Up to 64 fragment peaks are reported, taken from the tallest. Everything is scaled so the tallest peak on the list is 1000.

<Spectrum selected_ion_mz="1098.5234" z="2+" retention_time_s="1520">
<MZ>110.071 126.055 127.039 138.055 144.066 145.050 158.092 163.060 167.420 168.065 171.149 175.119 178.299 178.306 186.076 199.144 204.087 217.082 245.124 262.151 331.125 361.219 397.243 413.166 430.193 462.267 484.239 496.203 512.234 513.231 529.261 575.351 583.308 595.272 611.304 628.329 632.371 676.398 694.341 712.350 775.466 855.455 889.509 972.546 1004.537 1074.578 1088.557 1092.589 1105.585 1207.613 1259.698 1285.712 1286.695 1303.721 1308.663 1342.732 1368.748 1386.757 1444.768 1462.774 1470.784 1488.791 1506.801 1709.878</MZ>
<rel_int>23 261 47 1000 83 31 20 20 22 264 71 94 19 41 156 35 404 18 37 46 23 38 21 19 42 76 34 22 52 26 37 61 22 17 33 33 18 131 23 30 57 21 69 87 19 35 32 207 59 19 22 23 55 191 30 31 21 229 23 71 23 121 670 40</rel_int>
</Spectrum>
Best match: VVTDN[+892.3172]VTLTVSR
Confidence in the match: 90%
Runners-up: none in contention
Matched intensity: 70%; Organism: Scylla paramamosain
Peaks accounted for: 138.055 = oxonium HexNAc fragment | 1506.801 = Y1 | 204.087 = oxonium HexNAc | 168.065 = oxonium HexNAc-2H2O | 1303.721 = Y0 | 186.076 = oxonium HexNAc-H2O | 676.398 = y6 | 175.119 = y1 | 144.066 = oxonium HexNAc fragment | 462.267 = y4 | 171.149 = a2 | 889.509 = y8 | 575.351 = y5 | 1105.585 = y10 | 775.466 = y7 | 512.234 = b5-NH3 | 262.151 = y2 | 430.193 = internal VTDN | 1709.878 = Y2 | 361.219 = y3 | 529.261 = b5 | 245.124 = y2-NH3 | 199.144 = b2 | 628.329 = b6 | 611.304 = b6-NH3 | 1088.557 = y10-NH3 | 712.350 = b7-NH3 | 331.125 = internal TDN | 158.092 = y1-NH3 | 1004.537 = y9 | 217.082 = internal TD

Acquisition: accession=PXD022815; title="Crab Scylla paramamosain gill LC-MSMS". Organism(s): Scylla paramamosain. Proteins were subjected to digestion with trypsin. The peptide ions were fragmented by HCD; the mass spectrometer was Orbitrap Fusion Lumos.